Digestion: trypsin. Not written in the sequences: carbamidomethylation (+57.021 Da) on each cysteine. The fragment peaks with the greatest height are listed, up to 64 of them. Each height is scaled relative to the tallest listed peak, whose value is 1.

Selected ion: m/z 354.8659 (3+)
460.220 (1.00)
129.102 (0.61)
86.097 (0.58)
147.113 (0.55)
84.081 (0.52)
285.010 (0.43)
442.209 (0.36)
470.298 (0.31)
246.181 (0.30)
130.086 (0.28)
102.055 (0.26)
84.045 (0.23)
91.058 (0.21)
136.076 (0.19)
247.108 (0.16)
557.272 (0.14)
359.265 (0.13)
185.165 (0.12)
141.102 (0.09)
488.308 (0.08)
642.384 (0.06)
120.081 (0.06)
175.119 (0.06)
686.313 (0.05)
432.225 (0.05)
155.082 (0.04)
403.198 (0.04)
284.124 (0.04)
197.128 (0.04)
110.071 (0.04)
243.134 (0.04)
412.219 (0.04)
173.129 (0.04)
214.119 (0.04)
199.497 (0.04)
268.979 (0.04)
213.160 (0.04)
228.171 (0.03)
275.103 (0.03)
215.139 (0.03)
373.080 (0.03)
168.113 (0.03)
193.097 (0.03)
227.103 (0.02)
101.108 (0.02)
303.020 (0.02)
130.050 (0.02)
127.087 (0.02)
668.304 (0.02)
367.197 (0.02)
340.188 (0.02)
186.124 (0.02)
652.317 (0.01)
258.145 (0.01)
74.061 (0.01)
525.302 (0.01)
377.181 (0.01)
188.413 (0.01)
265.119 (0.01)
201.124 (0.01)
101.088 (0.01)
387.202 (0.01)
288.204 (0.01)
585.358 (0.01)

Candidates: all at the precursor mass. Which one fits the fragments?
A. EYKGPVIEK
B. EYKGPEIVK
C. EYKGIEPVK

B, EYKGPEIVK.

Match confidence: firm, 99%
Annotated peaks:
y(1)++: 74.06
imm. E-H2O: 84.05
imm. K-NH3: 84.08
imm. L/I: 86.10
imm. K: 101.11
a(1): 102.06
int GP-CO: 127.09
y(1)-H2O: 129.10
y(1)-NH3: 130.09
imm. Y: 136.08
y(1): 147.11
int GP: 155.08
int IV-CO: 185.17
int KG: 186.12
int IV: 213.16
int EI-CO: 215.14
int PE: 227.10
y(2)-H2O: 228.17
int EI: 243.13
y(2): 246.18
a(2): 265.12
b(2)-H2O: 275.10
int GPE: 284.12
int PEI: 340.19
y(3): 359.27
b(3)-H2O: 403.20
int KGPE: 412.22
b(4)-H2O: 460.22
y(4)-H2O: 470.30
y(4): 488.31
b(5)-H2O: 557.27
y(5): 585.36
y(6): 642.38
b(6)-H2O: 686.31